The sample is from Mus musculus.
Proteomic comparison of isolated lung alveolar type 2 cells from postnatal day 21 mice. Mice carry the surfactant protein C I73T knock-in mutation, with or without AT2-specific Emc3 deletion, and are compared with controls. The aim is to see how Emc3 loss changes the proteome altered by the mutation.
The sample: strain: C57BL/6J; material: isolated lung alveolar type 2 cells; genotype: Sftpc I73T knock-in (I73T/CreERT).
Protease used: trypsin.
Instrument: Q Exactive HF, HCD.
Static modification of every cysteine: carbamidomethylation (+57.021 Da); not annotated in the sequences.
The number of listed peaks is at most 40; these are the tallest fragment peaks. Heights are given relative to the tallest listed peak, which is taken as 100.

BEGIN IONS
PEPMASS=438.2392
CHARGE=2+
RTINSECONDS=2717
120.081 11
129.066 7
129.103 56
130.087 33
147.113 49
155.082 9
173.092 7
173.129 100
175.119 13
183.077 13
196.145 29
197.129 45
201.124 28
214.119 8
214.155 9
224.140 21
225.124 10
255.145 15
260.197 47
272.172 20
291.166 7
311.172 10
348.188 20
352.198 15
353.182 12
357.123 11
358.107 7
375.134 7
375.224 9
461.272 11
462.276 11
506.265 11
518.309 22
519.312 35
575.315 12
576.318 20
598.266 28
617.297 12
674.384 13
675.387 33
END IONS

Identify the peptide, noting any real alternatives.
QLQMDIK (99%)

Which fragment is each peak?
- y1-18, 129.103
- y1, 147.113
- y2, 260.197
- y1-17, 130.087
- b5-18, 598.266
- b2-18, 224.140
- b3-18, 352.198
- b3-17, 353.182
- y5-17, 617.297
- y4, 506.265
- b2-17, 225.124
- a2, 214.155
- y3, 375.224
- int. QMD, 375.134